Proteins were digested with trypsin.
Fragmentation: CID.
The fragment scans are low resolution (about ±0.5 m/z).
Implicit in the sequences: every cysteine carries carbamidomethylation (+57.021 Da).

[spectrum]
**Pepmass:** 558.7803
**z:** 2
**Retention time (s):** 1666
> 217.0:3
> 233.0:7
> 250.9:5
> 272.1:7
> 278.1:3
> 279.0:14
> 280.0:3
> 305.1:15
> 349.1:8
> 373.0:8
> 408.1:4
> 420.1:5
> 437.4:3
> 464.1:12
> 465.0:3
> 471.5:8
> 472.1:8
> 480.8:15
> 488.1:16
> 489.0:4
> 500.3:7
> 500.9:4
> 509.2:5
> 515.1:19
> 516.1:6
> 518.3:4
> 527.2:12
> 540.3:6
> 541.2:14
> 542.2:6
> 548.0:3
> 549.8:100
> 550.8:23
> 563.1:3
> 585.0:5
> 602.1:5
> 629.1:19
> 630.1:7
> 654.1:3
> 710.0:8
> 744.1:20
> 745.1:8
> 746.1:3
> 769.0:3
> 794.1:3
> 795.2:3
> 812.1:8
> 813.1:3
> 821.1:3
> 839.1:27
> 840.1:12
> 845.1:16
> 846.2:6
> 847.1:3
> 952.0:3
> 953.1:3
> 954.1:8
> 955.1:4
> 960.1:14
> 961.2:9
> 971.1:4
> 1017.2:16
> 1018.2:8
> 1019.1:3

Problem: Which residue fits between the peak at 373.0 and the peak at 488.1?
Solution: The separation is 115.1, consistent with aspartate (D) at residue mass 115.0.

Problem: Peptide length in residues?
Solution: Residues: 11.

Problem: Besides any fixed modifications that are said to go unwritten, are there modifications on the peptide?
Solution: No modifications to list.

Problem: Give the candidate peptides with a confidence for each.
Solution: {"VGDTDNPLGTK": 0.99}

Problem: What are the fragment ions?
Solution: 305.1 -> y3; 515.1 -> y5; 629.1 -> y6; 744.1 -> y7; 845.1 -> y8; 960.1 -> y9; 480.8 -> y9²⁺; 1017.2 -> y10; 272.1 -> b3; 373.0 -> b4; 488.1 -> b5; 602.1 -> b6; 812.1 -> b8; 585.0 -> b6-NH3; 794.1 -> b8-H2O; 549.8 -> parent-H2O²⁺; 489.0 -> b5 M+1; 516.1 -> y5 M+1; 630.1 -> y6 M+1; 745.1 -> y7 M+1; 813.1 -> b8 M+1; 846.2 -> y8 M+1; 961.2 -> y9 M+1; 1018.2 -> y10 M+1

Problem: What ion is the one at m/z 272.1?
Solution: It is b3 at m/z 272.1: the first 3 residues (VGD), charge 1+.

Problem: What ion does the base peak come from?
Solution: At m/z 549.8: parent-H2O²⁺, corresponding to the whole peptide after loss of water.